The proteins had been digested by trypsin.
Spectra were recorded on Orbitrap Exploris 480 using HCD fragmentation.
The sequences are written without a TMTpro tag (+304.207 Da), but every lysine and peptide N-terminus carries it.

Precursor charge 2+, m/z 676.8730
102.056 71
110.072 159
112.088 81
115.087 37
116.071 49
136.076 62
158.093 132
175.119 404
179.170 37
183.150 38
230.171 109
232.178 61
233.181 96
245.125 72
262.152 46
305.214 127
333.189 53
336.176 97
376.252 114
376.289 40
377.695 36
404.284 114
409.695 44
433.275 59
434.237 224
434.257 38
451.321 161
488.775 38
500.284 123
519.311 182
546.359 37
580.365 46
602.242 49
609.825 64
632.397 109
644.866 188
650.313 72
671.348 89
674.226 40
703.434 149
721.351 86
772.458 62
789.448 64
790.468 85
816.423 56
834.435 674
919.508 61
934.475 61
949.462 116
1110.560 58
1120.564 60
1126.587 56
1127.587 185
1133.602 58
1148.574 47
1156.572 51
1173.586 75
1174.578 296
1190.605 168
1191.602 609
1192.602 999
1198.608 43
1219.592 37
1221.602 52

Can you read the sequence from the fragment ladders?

Precursor (2+) at m/z 676.8730: neutral mass 1351.731 Da.

The y ladder begins at 19.018 (water plus a proton) and is read from the C-terminus:
y1 175.119: +156.101 = R
y2 262.152: +87.033 = S
y3 333.189: +71.037 = A
y4 434.237: +101.048 = T
y6 650.313: +216.076 = a mass that would fit C + L/I, or D + T, or E + S
y7 721.351: +71.038 = A
y8 834.435: +113.084 = L/I
y9 949.462: +115.027 = D
Final y -> MH+: 403.28 = V with the terminal +304.21

b series read N-terminus first; origin at a proton (1.007):
b1 404.284: +403.277 = V with the terminal +304.21
b2 519.311: +115.027 = D
b3 632.397: +113.086 = L/I
b4 703.434: +71.037 = A
b5 790.468: +87.034 = S
b6 919.508: +129.040 = E

Matched peptide: VDLASETASR. Calculated mass: 1351.727 Da. The masses do not tell L from I, so that choice is not read from the ladders.

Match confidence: 99%
Assigned peaks:
m/z 175.119: y1
m/z 262.152: y2
m/z 333.189: y3
m/z 434.237: y4
m/z 650.313: y6
m/z 721.351: y7
m/z 834.435: y8
m/z 949.462: y9
m/z 404.284: b1
m/z 519.311: b2
m/z 632.397: b3
m/z 703.434: b4
m/z 790.468: b5
m/z 919.508: b6
m/z 158.093: y1-NH3
m/z 245.125: y2-NH3
m/z 816.423: y8-H2O
m/z 772.458: b5-H2O
m/z 376.289: a1
m/z 102.056: immonium E
m/z 112.088: immonium R-NH3
m/z 305.214: cleaved tag